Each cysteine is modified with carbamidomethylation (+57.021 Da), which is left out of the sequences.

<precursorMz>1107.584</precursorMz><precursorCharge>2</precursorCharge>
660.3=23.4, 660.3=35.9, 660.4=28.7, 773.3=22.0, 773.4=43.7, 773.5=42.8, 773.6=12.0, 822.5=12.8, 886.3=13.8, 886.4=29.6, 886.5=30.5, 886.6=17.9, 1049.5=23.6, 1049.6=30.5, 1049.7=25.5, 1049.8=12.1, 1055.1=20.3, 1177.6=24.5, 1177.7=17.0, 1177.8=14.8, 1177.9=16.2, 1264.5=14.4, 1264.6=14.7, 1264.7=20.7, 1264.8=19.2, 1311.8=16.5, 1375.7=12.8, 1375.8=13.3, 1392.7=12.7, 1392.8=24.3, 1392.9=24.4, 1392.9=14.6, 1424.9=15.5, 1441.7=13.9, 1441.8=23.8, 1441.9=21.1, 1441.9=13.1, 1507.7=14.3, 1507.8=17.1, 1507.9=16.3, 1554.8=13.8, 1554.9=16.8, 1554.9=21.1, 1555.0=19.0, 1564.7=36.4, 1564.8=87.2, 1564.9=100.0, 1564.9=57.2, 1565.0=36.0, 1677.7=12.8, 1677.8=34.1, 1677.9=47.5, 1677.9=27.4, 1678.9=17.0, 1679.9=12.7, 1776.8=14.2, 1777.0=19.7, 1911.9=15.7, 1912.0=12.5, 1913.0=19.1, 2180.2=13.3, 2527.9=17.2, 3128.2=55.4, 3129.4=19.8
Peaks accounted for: 660.3 y5+, 773.4 y6+, 886.5 y7+, 1049.6 y8+, 1177.6 y10+, 1264.7 y11+, 1392.9 y12+, 1507.8 y13+, 1564.9 y14+, 1677.9 y15+, 1777.0 y16+, 822.5 b8+, 1441.8 b14+, 1554.9 b15+, 1911.9 b18+, 1375.8 y12-NH3+, 1311.8 b13-NH3+, 1424.9 b14-NH3+
Putative peptide: LPNIVLGDQSGAYIINQDQR
ID confidence: 0.99
Other possibilities: -
Elemental formula: C96H156N28O32 | Calculated mass: 2213.1440 Da | Backbone bonds with an ion: 12 of 19 | Observed mass: 2213.153 Da | Cleavage: one end was not made by the enzyme

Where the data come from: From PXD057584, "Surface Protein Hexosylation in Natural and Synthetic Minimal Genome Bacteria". The study covers Mycoplasmoides genitalium G37 and Mycoplasma mycoides subsp. capri str. GM12. Conditions of this sample: strain: JCVI-Syn3A; material: membrane-enriched cell fraction; genotype: synthetic minimal genome; medium: SP4 medium with 3 mg/mL maltose; time: stationary phase; extract: trypsin/Lys-C digest, C18 cleanup. Protein cleavage by trypsin. Source instrument: LTQ Orbitrap Velos Pro. Fragment masses are of low resolution, good to about 0.5 m/z.